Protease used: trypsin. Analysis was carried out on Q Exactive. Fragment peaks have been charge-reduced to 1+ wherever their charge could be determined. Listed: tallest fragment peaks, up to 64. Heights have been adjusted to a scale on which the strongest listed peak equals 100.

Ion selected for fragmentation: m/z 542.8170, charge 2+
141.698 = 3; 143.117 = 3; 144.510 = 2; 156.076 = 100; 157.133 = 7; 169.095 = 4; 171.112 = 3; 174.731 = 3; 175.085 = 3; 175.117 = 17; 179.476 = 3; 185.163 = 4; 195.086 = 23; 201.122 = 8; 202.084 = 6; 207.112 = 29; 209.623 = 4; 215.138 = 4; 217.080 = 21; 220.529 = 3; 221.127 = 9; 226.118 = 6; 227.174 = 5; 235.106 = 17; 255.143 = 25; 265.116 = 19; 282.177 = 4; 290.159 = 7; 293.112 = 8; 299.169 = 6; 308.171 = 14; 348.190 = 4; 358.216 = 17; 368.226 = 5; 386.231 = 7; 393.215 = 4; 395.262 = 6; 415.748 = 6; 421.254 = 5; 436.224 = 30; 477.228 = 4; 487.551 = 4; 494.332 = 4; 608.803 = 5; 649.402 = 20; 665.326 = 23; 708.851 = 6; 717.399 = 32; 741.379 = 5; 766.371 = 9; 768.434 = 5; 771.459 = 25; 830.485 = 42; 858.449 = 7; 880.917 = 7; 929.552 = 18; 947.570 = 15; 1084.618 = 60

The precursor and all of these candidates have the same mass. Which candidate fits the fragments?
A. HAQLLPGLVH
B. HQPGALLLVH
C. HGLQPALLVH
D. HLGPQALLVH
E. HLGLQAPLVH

It is C, HGLQPALLVH. b and y ions with a match: 8 for A, 8 for B, 12 for C, 9 for D and 10 for E.

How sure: 99%
Explained peaks:
  143.117 internal GL-CO
  156.076 y(1)
  169.095 internal PA
  171.112 internal GL
  195.086 b(2)
  226.118 internal QP
  227.174 internal LL
  255.143 y(2)
  290.159 b(3)-H2O
  299.169 internal GLQ
  308.171 b(3)
  368.226 y(3)
  395.262 internal PALL
  415.748 b(8)²⁺
  436.224 b(4)
  494.332 internal PALLV
  649.402 y(6)
  717.399 b(7)
  830.485 b(8)
  929.552 b(9)
  947.570 y(9)
  1084.618 parent